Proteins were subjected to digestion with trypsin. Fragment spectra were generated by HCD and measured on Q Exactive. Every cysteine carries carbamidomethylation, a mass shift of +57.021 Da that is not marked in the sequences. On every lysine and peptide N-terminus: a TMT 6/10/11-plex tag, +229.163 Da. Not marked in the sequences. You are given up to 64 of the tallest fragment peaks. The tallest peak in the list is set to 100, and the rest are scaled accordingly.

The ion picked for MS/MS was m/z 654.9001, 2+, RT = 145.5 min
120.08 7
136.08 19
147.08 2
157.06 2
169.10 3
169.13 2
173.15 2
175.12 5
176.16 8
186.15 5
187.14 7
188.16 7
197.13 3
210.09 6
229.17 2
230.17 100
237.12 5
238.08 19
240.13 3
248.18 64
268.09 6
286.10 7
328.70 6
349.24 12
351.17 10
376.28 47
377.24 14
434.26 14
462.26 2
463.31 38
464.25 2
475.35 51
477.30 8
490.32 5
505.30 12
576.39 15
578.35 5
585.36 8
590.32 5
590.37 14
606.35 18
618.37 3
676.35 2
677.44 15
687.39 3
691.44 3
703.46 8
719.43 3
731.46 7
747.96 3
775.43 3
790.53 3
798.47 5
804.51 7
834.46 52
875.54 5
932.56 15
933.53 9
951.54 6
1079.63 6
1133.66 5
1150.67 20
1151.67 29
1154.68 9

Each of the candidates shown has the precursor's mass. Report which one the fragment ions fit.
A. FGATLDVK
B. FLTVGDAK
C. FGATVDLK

Answer A: FGATLDVK. How many b and y ions match? 14 for A, 5 for B and 10 for C.

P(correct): 0.99
Matched peaks: tag ion = 230.17 | b6 = 834.46 | y2 = 475.35 | y1 = 376.28 | b4 = 606.35 | y7 = 932.56 | b1 = 377.24 | b2 = 434.26 | y3 = 590.37 | b3 = 505.30 | a1 = 349.24 | b7 = 933.53 | y4 = 703.46 | a3 = 477.30 | y5 = 804.51 | imm. F = 120.08 | a4 = 578.35 | y6 = 875.54 | b5 = 719.43 | a5 = 691.44